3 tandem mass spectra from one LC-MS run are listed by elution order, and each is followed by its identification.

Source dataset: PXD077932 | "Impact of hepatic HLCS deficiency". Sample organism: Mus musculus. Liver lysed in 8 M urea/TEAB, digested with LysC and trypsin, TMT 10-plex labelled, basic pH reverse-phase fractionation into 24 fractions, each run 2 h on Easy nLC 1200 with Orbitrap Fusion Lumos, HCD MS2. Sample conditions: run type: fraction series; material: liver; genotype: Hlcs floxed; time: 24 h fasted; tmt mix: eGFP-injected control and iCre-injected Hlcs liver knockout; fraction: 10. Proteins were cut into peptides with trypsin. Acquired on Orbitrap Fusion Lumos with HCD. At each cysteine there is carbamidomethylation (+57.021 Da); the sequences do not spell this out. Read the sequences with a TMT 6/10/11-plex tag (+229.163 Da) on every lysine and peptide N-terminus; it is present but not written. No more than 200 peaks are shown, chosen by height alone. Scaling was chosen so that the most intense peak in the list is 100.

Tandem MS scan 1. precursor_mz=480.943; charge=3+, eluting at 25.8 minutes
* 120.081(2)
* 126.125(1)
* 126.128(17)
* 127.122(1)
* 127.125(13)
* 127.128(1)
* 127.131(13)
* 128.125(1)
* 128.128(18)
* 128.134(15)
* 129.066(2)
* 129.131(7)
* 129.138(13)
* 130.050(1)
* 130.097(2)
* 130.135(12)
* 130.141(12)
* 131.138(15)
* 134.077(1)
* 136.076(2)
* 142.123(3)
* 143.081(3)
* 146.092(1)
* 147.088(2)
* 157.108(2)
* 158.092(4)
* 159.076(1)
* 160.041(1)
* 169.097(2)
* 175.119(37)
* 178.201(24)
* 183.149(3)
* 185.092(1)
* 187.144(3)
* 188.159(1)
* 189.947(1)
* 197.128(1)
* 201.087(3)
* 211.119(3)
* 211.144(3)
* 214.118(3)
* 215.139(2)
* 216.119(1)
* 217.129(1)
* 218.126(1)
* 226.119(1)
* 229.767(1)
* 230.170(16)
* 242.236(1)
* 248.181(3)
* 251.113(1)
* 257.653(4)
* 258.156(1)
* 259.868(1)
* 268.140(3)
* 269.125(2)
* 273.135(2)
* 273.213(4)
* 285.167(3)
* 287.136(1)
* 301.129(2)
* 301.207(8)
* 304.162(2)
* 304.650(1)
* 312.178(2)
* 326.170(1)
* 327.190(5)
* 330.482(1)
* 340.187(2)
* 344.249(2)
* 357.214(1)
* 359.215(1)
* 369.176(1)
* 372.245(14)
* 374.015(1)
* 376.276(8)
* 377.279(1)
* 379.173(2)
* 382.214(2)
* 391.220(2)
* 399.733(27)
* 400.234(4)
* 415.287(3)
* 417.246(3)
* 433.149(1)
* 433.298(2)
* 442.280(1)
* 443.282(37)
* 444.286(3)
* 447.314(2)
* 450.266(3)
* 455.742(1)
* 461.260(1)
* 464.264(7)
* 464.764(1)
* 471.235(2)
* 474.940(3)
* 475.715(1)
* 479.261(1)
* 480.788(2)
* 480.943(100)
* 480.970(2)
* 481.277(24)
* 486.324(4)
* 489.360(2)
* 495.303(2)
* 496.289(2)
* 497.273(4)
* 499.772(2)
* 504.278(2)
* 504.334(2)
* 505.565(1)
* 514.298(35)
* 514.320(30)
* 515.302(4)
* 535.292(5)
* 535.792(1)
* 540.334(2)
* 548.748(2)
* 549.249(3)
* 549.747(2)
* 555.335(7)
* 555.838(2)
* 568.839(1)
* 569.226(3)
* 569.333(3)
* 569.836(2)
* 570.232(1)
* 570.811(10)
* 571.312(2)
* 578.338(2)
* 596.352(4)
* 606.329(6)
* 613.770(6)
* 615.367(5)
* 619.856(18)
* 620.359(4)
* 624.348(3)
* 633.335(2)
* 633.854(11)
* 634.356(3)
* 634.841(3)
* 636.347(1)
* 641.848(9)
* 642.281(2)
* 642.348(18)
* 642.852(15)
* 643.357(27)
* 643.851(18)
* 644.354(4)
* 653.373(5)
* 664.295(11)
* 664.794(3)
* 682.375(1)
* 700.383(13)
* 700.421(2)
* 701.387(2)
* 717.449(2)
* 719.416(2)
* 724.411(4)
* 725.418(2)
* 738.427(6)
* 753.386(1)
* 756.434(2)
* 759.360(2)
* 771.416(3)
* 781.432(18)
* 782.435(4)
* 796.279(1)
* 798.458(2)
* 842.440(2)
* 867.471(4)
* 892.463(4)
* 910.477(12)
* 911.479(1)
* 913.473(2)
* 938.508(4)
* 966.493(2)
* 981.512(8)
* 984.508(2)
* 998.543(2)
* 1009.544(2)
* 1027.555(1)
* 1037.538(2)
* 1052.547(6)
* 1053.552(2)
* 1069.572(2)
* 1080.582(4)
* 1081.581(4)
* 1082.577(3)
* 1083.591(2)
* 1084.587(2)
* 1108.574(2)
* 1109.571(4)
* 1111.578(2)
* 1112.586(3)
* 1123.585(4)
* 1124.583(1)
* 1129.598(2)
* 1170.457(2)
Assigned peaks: 175.119 is y1 +R, 304.162 is y2 +E, 417.246 is y3 +L, 514.298 is y4 +P, 257.653 is y4²⁺, 798.458 is y7 +GAR, 399.733 is y7²⁺, 998.543 is y9 +AE, 499.772 is y9²⁺, 1069.572 is y10 +A, 535.292 is y10²⁺, 570.811 is y11²⁺ +A, 301.207 is b1 +A, 372.245 is b2 +A, 443.282 is b3 +A, 514.320 is b4 +A, 643.357 is b5 +E, 700.383 is b6 +G, 771.416 is b7 +A, 464.264 is b8²⁺ +R, 569.333 is b10²⁺ +PL, 633.854 is b11²⁺ +E, 157.108 is y1-H2O, 158.092 is y1-NH3, 287.136 is y2-NH3, 496.289 is y4-H2O, 497.273 is y4-NH3, 653.373 is y5-NH3, 327.190 is y5-NH3²⁺, 724.411 is y6-NH3, 781.432 is y7-NH3, 391.220 is y7-NH3²⁺, 981.512 is y9-NH3, 1052.547 is y10-NH3, 1123.585 is y11-NH3, 682.375 is b6-H2O, 504.278 is b9-NH3²⁺, 273.213 is a1, 344.249 is a2, 415.287 is a3, 486.324 is a4, 615.367 is a5, 474.940 is precursor-H2O³⁺, 480.943 is precursor³⁺, 129.066 is internal GA, 143.081 is internal AA, 183.149 is internal PL-CO, 201.087 is internal AE, 211.144 is internal PL, 214.118 is internal AAA, 285.167 is internal GAR, 340.187 is internal PLE, 230.170 is tag ion, 126.125 is reporter ion, 126.128 is reporter ion, 127.122 is reporter ion, 127.125 is reporter ion, 127.128 is reporter ion, 127.131 is reporter ion, 128.125 is reporter ion, 128.128 is reporter ion, 128.134 is reporter ion, 129.131 is reporter ion, 129.138 is reporter ion, 130.135 is reporter ion, 130.141 is reporter ion, 131.138 is reporter ion, 258.156 is y4²⁺ M+1, 400.234 is y7²⁺ M+1, 444.286 is b3 M+1, 464.764 is b8²⁺ M+1, 481.277 is precursor³⁺ M+1, 515.302 is y4 M+1, 535.792 is y10²⁺ M+1, 569.836 is b10²⁺ M+1, 571.312 is y11²⁺ M+1, 634.356 is b11²⁺ M+1, 701.387 is b6 M+1, 725.418 is y6-NH3 M+1, 782.435 is y7-NH3 M+1, 1053.552 is y10-NH3 M+1, 1124.583 is y11-NH3 M+1
Hits: {"AAAAEGARPLER": "confident, 99%"}
Calculated monoisotopic mass: 1439.8048 Da; Order not fixed by the main ion series: none

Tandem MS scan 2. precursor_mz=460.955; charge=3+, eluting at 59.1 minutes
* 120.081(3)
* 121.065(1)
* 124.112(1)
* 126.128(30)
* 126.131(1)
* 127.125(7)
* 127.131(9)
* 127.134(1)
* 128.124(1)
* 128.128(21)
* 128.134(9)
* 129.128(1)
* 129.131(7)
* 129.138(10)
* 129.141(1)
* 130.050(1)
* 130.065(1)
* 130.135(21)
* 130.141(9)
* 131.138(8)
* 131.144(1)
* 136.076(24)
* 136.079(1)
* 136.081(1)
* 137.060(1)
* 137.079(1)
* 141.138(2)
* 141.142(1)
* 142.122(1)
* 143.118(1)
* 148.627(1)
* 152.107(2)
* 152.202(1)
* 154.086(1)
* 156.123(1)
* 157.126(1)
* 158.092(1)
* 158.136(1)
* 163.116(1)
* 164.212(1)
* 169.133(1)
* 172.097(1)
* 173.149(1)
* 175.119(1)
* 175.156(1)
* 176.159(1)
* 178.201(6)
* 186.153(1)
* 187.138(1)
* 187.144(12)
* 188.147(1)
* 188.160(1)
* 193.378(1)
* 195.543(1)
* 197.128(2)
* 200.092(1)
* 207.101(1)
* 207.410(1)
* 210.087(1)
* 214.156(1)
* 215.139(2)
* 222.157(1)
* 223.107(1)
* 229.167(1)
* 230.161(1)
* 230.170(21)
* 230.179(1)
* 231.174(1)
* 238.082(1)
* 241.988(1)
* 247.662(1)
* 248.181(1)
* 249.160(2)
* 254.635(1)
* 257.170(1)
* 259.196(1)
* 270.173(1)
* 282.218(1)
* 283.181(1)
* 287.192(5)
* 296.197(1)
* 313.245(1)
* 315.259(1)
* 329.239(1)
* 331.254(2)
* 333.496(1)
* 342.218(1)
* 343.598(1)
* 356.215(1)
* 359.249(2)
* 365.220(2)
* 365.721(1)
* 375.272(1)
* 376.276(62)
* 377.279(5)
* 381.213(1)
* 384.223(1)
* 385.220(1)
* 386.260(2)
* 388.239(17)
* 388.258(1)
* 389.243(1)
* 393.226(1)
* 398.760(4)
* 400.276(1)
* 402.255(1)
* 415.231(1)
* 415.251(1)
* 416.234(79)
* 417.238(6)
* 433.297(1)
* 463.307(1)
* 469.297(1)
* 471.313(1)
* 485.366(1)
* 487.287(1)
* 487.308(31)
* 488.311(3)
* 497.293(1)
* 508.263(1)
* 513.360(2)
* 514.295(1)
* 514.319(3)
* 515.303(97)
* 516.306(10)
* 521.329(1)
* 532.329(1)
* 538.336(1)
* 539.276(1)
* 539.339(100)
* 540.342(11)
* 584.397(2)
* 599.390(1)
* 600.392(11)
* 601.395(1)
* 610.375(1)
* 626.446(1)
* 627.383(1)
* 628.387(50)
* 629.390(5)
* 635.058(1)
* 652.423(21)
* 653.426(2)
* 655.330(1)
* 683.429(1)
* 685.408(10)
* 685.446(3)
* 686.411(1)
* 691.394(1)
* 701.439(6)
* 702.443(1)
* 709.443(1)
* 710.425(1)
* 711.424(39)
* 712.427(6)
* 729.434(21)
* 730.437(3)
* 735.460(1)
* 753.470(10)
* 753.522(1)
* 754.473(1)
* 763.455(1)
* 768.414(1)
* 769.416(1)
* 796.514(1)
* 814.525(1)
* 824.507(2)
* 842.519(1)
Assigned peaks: 376.276 is y1 +K, 539.339 is y2 +Y, 270.173 is y2²⁺, 652.423 is y3 +L, 753.470 is y4 +T, 287.192 is b1 +G, 416.234 is b2 +E, 515.303 is b3 +V, 628.387 is b4 +L, 729.434 is b5 +T, 842.519 is b6 +L, 359.249 is y1-NH3, 521.329 is y2-H2O, 735.460 is y4-H2O, 497.293 is b3-H2O, 610.375 is b4-H2O, 711.424 is b5-H2O, 824.507 is b6-H2O, 259.196 is a1, 388.239 is a2, 487.308 is a3, 600.392 is a4, 701.439 is a5, 814.525 is a6, 187.144 is internal LT-CO, 197.128 is internal LT-H2O, 215.139 is internal LT, 136.076 is imm. Y, 230.170 is tag ion, 126.128 is reporter ion, 126.131 is reporter ion, 127.125 is reporter ion, 127.131 is reporter ion, 127.134 is reporter ion, 128.124 is reporter ion, 128.128 is reporter ion, 128.134 is reporter ion, 129.128 is reporter ion, 129.131 is reporter ion, 129.138 is reporter ion, 129.141 is reporter ion, 130.135 is reporter ion, 130.141 is reporter ion, 131.138 is reporter ion, 131.144 is reporter ion, 188.147 is internal LT-CO M+1, 231.174 is tag ion M+1, 377.279 is y1 M+1, 389.243 is a2 M+1, 417.238 is b2 M+1, 488.311 is a3 M+1, 516.306 is b3 M+1, 540.342 is y2 M+1, 601.395 is a4 M+1, 629.390 is b4 M+1, 653.426 is y3 M+1, 702.443 is a5 M+1, 712.427 is b5-H2O M+1, 730.437 is b5 M+1, 754.473 is y4 M+1
Hits: {"GEVLTLYK": "confident, 99%"}
Calculated monoisotopic mass: 1379.8430 Da; Order not fixed by the main ion series: none

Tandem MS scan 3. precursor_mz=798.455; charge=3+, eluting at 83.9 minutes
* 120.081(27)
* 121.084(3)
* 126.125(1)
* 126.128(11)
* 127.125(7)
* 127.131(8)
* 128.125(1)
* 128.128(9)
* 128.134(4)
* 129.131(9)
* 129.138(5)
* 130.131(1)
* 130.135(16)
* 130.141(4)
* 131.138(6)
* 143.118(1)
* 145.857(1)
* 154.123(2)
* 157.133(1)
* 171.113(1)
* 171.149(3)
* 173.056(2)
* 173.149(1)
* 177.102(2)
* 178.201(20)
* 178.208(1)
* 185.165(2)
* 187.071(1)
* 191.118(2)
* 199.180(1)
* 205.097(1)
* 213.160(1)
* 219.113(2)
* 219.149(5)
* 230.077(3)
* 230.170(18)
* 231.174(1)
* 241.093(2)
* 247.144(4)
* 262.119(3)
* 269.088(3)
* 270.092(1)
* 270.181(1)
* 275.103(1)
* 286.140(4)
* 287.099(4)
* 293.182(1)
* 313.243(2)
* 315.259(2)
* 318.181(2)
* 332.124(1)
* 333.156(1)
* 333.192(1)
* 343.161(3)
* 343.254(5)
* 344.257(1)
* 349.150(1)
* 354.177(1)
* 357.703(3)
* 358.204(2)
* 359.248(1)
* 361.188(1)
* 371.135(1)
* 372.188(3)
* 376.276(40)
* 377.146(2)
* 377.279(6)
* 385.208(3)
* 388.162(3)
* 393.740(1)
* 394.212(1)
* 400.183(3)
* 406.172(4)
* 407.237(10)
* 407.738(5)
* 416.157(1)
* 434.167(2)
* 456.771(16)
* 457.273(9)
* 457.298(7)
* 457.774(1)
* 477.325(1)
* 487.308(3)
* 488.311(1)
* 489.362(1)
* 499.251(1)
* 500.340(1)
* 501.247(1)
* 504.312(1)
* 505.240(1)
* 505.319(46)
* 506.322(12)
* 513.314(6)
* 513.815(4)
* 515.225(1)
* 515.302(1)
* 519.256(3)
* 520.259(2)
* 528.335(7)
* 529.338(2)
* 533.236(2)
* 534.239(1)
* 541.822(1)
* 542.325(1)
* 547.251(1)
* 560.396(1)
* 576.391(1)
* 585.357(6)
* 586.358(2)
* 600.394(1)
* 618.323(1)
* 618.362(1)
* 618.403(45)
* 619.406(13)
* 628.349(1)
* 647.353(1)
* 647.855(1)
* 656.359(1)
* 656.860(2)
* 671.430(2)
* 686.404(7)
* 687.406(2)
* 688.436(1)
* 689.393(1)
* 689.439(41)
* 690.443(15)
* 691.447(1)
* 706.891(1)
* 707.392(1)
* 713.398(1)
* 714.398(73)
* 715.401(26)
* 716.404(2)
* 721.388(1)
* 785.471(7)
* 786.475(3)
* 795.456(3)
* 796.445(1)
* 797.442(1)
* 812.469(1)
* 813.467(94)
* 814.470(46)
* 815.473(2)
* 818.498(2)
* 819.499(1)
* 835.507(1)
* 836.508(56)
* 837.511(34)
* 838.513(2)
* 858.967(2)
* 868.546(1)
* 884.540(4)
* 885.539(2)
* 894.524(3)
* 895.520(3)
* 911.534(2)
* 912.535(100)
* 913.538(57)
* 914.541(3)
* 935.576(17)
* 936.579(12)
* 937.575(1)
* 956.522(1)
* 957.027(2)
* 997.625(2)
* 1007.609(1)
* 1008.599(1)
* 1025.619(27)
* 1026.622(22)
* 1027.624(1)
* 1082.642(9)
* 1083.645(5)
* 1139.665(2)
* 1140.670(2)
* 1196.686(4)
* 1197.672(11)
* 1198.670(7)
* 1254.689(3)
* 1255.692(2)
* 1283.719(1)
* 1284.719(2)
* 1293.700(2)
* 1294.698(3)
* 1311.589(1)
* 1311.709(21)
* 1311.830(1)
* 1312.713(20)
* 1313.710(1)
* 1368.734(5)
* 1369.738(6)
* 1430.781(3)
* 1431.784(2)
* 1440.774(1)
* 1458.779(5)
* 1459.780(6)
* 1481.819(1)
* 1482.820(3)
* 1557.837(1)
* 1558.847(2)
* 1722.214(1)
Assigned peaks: 376.276 is y1 +K, 505.319 is y2 +E, 618.403 is y3 +L, 689.439 is y4 +A, 836.508 is y5 +F, 935.576 is y6 +V, 541.822 is y7²⁺ +F, 1139.665 is y8 +G, 1196.686 is y9 +G, 656.359 is y10²⁺ +D, 1368.734 is y11 +G, 1481.819 is y12 +I, 343.254 is b1 +L, 457.298 is b2 +N, 528.335 is b3 +A, 585.357 is b4 +G, 714.398 is b5 +E, 813.467 is b6 +V, 912.535 is b7 +V, 1025.619 is b8 +I, 1082.642 is b9 +G, 1197.672 is b10 +D, 1254.689 is b11 +G, 1311.709 is b12 +G, 1458.779 is b13 +F, 1557.837 is b14 +V, 359.248 is y1-NH3, 487.308 is y2-H2O, 600.394 is y3-H2O, 671.430 is y4-H2O, 818.498 is y5-H2O, 647.353 is y10-H2O²⁺, 795.456 is b6-H2O, 796.445 is b6-NH3, 894.524 is b7-H2O, 1007.609 is b8-H2O, 1008.599 is b8-NH3, 1293.700 is b12-H2O, 1440.774 is b13-H2O, 315.259 is a1, 500.340 is a3, 686.404 is a5, 785.471 is a6, 884.540 is a7, 997.625 is a8, 1283.719 is a12, 1430.781 is a13, 143.118 is internal IG-CO, 171.113 is internal IG, 173.056 is internal GD, 177.102 is internal GF-CO, 185.165 is internal VI-CO, 187.071 is internal GE, 191.118 is internal FA-CO, 205.097 is internal GF, 213.160 is internal VI, 219.113 is internal FA, 219.149 is internal FV-CO, 230.077 is internal GDG, 247.144 is internal FV, 262.119 is internal GGF, 270.181 is internal VIG, 286.140 is internal GEV, 287.099 is internal GDGG, 318.181 is internal VFA, 343.161 is internal IGDG, 361.188 is internal GGFV, 377.146 is internal DGGF, 385.208 is internal GEVV, 394.212 is internal FVF, 120.081 is imm. F, 230.170 is tag ion, 126.125 is reporter ion, 126.128 is reporter ion, 127.125 is reporter ion, 127.131 is reporter ion, 128.125 is reporter ion, 128.128 is reporter ion, 128.134 is reporter ion, 129.131 is reporter ion, 129.138 is reporter ion, 130.131 is reporter ion, 130.135 is reporter ion, 130.141 is reporter ion, 131.138 is reporter ion, 121.084 is imm. F M+1, 231.174 is tag ion M+1, 344.257 is b1 M+1, 377.279 is y1 M+1, 488.311 is y2-H2O M+1, 506.322 is y2 M+1, 529.338 is b3 M+1, 542.325 is y7²⁺ M+1, 586.358 is b4 M+1, 619.406 is y3 M+1, 647.855 is y10-H2O²⁺ M+1, 687.406 is a5 M+1, 690.443 is y4 M+1, 691.447 is y4 M+2, 715.401 is b5 M+1, 716.404 is b5 M+2, 786.475 is a6 M+1, 814.470 is b6 M+1, 815.473 is b6 M+2, 819.499 is y5-H2O M+1, 837.511 is y5 M+1, 838.513 is y5 M+2, 885.539 is a7 M+1, 895.520 is b7-H2O M+1, 913.538 is b7 M+1, 914.541 is b7 M+2, 936.579 is y6 M+1, 937.575 is y6 M+2, 1026.622 is b8 M+1, 1027.624 is b8 M+2, 1083.645 is b9 M+1, 1140.670 is y8 M+1, 1198.670 is b10 M+1, 1255.692 is b11 M+1, 1284.719 is a12 M+1, 1312.713 is b12 M+1, 1313.710 is b12 M+2, 1369.738 is y11 M+1, 1431.784 is a13 M+1, 1459.780 is b13 M+1, 1558.847 is b14 M+1
Hits: {"LNAGEVVIGDGGFVFALEK": "confident, 99%"}
Calculated monoisotopic mass: 2392.3408 Da; Order not fixed by the main ion series: none